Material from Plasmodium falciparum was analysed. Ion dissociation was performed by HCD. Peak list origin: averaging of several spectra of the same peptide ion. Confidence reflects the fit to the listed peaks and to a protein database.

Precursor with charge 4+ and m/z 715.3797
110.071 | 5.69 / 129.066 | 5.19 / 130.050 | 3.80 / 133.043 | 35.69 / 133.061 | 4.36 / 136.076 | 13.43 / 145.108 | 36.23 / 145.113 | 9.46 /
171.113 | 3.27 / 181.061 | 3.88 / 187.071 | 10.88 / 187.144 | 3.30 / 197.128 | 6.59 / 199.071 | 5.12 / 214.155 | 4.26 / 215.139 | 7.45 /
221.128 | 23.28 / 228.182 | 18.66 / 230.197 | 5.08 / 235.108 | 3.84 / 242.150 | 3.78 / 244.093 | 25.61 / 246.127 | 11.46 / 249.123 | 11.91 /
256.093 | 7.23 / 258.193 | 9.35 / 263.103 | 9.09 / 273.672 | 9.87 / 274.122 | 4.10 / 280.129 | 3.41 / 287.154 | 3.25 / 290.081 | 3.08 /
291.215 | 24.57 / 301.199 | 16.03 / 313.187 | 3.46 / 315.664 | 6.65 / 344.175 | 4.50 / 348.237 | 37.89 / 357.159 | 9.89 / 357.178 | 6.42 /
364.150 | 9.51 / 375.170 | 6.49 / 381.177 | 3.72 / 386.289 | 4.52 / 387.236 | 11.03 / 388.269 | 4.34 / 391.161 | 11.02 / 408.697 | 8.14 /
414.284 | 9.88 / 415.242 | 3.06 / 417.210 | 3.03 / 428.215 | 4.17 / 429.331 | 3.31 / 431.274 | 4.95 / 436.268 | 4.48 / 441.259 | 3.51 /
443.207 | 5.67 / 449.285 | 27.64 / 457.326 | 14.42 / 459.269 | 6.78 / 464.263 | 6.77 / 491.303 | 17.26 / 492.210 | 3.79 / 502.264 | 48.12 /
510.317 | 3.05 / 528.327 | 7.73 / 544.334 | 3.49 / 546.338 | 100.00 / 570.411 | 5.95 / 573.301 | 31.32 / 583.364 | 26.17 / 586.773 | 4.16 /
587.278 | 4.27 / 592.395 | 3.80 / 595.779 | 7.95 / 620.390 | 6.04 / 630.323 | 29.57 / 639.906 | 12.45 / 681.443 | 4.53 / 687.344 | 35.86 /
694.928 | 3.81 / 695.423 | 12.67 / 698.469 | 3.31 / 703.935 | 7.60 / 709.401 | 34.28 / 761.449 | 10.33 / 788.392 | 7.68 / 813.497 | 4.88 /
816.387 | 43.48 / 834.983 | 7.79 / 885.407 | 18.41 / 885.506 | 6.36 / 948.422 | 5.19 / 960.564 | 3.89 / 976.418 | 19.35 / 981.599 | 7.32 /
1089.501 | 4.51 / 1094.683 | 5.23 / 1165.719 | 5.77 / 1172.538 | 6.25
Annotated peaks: 546.338 (y4) | 502.264 (b3) | 816.387 (b7) | 348.237 (y2) | 145.108 (intact tag) | 687.344 (b6) | 133.043 (imm C(cam)) | 709.401 (y5) | 573.301 (b4) | 630.323 (b5) | 449.285 (y3) | 583.364 (y8^2+) | 244.093 (int(DQ)) | 291.215 (y1) | 221.128 (int(TF-CO)) | 976.418 (b8) | 491.303 (y6^2+) | 457.326 (int(ALK(itraq4))) | 136.076 (imm Y) | 695.423 (y10-NH3^2+) | 639.906 (y9^2+) | 249.123 (int(TF)) | 246.127 (int(C(cam)L-CO)) | 387.236 (b2) | 391.161 (int(FDQ)) | 187.071 (int(DA)) | 761.449 (y11^2+) | 357.159 (int(C(cam)LT-H2O)) | 273.672 (y4^2+) | 364.150 (int(TFD)) | 258.193 (b1) | 263.103 (int(FD)) | 834.983 (y12^2+) | 528.327 (y4-H2O) | 788.392 (a7) | 703.935 (y10^2+) | 215.139 (int(LT)) | 981.599 (y6) | 197.128 (int(LT-H2O)) | 375.170 (int(C(cam)LT)) | 357.178 (int(DQL)) | 885.506 (y13^2+) | 1172.538 (b10-H2O) | 620.390 (int(ALK(itraq4)Y)) | 570.411 (int(LALK(itraq4))) | 1165.719 (y8) | 1094.683 (y7) | 129.066 (int(AG)) | 948.422 (a8) | 230.197 (a1) | 431.274 (y3-H2O) | 386.289 (int(LK(itraq4))) | 1089.501 (b9) | 436.268 (int(K(itraq4)Y)) | 214.155 (int(QL-CO)) | 428.215 (int(DQLA)) | 274.122 (int(C(cam)L)) | 235.108 (int(FD-CO)) | 694.928 (y10-H2O^2+) | 492.210 (int(TFDQ)) | 242.150 (int(QL)) | 313.187 (int(QLA)) | 187.144 (int(LT-CO)) | 290.081 (int(EC(cam)))
Match: (itraq4)-IEDAGGEC(cam)LTFDQLALK(itraq4)YPTGK(itraq4)
How sure: high, 99%
Next best: none
Mods: an iTRAQ 4-plex tag on the N-terminus, carbamidomethylation on C8, an iTRAQ 4-plex tag on K17 and an iTRAQ 4-plex tag on K22 | Share of listed intensity explained: 81% | Order not fixed by the main ion series: none